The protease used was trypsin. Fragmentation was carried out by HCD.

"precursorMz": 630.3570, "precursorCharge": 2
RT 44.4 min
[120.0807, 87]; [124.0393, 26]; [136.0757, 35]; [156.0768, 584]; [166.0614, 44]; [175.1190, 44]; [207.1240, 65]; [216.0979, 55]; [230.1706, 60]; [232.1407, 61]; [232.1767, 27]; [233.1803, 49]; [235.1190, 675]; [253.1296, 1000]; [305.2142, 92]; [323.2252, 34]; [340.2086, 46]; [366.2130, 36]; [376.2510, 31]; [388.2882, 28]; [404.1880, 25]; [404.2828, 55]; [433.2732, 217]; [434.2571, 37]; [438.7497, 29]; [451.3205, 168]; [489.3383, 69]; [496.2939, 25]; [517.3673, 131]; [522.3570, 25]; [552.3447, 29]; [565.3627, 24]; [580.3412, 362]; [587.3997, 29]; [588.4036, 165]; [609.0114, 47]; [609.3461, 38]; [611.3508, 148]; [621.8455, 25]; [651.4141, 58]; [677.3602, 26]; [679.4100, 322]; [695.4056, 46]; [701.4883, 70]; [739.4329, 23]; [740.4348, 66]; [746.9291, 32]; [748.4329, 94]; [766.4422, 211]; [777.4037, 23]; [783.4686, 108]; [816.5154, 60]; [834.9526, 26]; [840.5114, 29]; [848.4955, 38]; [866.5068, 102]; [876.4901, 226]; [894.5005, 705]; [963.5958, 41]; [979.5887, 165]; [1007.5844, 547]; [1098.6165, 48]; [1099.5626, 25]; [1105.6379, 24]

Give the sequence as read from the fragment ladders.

The precursor m/z of 630.3570 at charge 2+ translates to a neutral mass of 1258.699 Da.

y series (read from the C-terminus; start 19.018, water plus a proton):
y1 156.0768: +137.0590 = H
y2 253.1296: +97.0528 = P
y3 366.2130: +113.0834 = L/I
The last y ion falls 893.49 short of MH+, which corresponds to an open gap

Here is the b series, read from the N-terminus and starting from a proton (1.007):
b1 433.2732: +432.2659 = Q with the terminal +304.21
b2 580.3412: +147.0680 = F
b3 679.4100: +99.0688 = V
b4 766.4422: +87.0322 = S
b5 894.5005: +128.0583 = Q
b6 1007.5844: +113.0839 = L/I
Delta (MH+ - H2O - last b): 234.11 = a gap consistent with A + Y, or F + S, or H + P

The spectrum is assigned to [TMTpro]-QFVSQLPH, calculated mass 1258.699 Da. Telling L from I takes more than these masses.

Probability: 99%
Ion assignments: y1 = 156.0768, y2 = 253.1296, y3 = 366.2130, b1 = 433.2732, b2 = 580.3412, b3 = 679.4100, b4 = 766.4422, b5 = 894.5005, b6 = 1007.5844, y2-H2O = 235.1190, b4-H2O = 748.4329, b5-H2O = 876.4901, a2 = 552.3447, a3 = 651.4141, a5 = 866.5068, a6 = 979.5887, prec-NH3++ = 621.8455, SQ internal = 216.0979, imm. F = 120.0807, cleaved tag = 305.2142